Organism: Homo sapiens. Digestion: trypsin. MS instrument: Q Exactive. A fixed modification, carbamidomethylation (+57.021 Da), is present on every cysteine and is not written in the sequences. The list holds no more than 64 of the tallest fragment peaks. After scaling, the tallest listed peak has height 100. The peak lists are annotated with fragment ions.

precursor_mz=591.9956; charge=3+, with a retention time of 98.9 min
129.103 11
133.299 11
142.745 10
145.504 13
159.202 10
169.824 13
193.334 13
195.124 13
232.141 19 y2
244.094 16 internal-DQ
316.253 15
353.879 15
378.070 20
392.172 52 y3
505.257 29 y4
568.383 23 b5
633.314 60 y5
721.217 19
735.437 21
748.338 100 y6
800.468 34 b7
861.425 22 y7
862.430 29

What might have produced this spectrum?
KNLLVTMLIDQLCGR
Assignment confidence: 99%
Not ruled out: none

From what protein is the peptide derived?
Acetyl-CoA carboxylase 1 (ACACA, Q13085), residues 1037 to 1051.